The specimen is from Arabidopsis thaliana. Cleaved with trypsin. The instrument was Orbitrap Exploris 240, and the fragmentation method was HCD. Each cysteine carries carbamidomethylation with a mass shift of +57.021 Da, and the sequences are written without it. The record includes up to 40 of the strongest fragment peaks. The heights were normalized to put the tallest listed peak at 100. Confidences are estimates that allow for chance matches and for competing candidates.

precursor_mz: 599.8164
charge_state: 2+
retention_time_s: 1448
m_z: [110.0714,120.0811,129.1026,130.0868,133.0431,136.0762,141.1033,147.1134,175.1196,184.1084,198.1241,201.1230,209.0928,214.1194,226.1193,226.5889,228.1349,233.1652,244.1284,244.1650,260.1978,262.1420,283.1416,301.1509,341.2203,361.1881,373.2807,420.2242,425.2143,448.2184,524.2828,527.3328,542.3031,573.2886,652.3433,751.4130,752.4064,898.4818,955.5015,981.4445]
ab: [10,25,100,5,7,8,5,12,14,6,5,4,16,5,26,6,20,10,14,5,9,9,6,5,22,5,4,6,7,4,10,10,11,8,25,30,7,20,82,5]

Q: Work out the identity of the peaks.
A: 175.12 -> y_1 +R; 425.21 -> y_3 +YS; 524.28 -> y_4 +V; 652.34 -> y_5 +Q; 751.41 -> y_6 +V; 898.48 -> y_7 +F; 955.50 -> y_8 +G; 542.30 -> y_9++ +K; 244.13 -> b_2 +DK; 301.15 -> b_3 +G; 448.22 -> b_4 +F; 226.12 -> b_2-H2O; 283.14 -> b_3-H2O; 420.22 -> a_4; 228.13 -> internal-VQ; 120.08 -> imm F; 136.08 -> imm Y

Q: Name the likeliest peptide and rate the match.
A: DKGFVQVYSR
Conf.: confident, 99%
Not ruled out: none

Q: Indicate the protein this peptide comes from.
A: Chloroplastic lipocalin (CHL, Q9STS7), residues 257 to 266; it is shared, with other genes numbering 1.

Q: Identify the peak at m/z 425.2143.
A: Peak m/z 425.2143 -> y_3: the last 3 residues (YSR), charge 1+.

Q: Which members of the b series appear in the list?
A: b2, b3 and b4.